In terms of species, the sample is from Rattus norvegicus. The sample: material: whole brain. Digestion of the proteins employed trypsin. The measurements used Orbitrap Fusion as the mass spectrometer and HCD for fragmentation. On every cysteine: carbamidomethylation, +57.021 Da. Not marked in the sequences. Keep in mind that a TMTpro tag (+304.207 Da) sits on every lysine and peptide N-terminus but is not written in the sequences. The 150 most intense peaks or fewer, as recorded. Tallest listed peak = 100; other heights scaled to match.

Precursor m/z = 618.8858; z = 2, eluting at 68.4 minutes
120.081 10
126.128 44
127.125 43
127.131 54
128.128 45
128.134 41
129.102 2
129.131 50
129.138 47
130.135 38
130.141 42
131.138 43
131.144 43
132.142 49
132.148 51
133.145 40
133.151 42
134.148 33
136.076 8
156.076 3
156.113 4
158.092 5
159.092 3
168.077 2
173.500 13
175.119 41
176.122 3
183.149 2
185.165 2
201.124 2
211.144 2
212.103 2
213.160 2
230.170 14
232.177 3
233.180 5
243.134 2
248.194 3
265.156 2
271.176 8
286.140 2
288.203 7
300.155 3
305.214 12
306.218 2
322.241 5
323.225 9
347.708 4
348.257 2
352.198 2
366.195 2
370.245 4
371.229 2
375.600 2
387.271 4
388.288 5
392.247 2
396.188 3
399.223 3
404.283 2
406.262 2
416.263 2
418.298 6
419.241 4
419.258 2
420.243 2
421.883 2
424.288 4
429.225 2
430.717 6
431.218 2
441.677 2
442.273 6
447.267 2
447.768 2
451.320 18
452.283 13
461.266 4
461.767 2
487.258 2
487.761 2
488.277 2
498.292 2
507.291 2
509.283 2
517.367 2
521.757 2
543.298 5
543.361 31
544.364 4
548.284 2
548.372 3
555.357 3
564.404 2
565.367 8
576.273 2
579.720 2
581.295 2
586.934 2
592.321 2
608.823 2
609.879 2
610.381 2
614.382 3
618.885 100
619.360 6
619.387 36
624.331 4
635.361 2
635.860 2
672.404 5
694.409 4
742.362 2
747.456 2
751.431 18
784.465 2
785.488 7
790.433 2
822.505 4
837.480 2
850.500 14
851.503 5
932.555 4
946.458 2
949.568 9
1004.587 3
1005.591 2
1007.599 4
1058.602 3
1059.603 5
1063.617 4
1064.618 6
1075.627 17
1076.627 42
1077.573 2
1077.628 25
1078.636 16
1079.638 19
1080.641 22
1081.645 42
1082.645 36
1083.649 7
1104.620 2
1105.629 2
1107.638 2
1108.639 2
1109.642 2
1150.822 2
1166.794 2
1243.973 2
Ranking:
1. FIEGVVLR, 99%
Mods: only the fixed ones
Error: +0.6 ppm
Explained intensity: 67%
Backbone bonds with an ion: 7 of 7
Protein: Squalene monooxygenase (Sqle, P52020)
Species: Rattus norvegicus
What each peak is: 120.081 = F immonium | 126.128 = reporter ion | 127.125 = reporter ion | 127.131 = reporter ion | 128.128 = reporter ion | 128.134 = reporter ion | 129.131 = reporter ion | 129.138 = reporter ion | 130.135 = reporter ion | 130.141 = reporter ion | 131.138 = reporter ion | 131.144 = reporter ion | 132.142 = reporter ion | 132.148 = reporter ion | 133.145 = reporter ion | 133.151 = reporter ion | 134.148 = reporter ion | 158.092 = y1-NH3 | 175.119 = y1 | 176.122 = y1+i | 271.176 = y2-NH3 | 286.140 = internal EGV | 288.203 = y2 | 300.155 = internal IEG | 305.214 = tag ion | 306.218 = tag ion+i | 370.245 = y3-NH3 | 387.271 = y3 | 399.223 = internal IEGV | 424.288 = a1 | 452.283 = b1 | 543.361 = y5 | 544.364 = y5+i | 565.367 = b2 | 609.879 = precursor-H2O^2 | 610.381 = precursor-H2O^2+i | 618.885 = precursor^2 | 619.387 = precursor^2+i | 672.404 = y6 | 694.409 = b3 | 751.431 = b4 | 785.488 = y7 | 822.505 = a5 | 850.500 = b5 | 851.503 = b5+i | 949.568 = b6